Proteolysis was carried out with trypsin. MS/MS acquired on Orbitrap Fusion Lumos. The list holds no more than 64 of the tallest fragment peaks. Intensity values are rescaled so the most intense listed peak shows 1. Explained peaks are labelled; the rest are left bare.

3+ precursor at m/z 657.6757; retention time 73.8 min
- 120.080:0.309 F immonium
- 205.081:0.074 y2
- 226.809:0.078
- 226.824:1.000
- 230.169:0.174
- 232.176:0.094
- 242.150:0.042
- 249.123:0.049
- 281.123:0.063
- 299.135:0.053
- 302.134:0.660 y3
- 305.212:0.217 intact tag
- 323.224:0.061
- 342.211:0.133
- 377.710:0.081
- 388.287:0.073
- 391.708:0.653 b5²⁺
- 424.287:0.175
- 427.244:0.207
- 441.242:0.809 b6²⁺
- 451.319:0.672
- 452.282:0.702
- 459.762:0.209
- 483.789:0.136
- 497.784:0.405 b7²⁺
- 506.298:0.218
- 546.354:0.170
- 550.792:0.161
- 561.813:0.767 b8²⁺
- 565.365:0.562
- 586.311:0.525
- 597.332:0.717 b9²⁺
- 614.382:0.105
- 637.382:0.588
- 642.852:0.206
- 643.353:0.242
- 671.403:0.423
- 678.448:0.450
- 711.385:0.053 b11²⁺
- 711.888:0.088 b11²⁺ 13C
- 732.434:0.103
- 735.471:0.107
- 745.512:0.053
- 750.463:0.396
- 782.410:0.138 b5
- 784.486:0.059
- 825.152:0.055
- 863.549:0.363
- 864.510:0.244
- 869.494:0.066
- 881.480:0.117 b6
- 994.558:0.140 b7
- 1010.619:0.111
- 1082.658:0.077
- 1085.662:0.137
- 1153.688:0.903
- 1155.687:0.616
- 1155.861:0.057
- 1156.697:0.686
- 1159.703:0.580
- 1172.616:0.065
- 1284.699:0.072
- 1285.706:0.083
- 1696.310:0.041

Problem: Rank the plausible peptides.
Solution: (tmtpro)-HGGPEVLQAVEFTPAD
Est. probability: 0.99
Next best: none

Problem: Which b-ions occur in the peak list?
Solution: b5, b6, b7, b8, b9 and b11.

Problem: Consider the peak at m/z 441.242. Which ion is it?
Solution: The identity of the m/z 441.242 peak is b6²⁺: the first 6 residues (HGGPEV), charge 2+.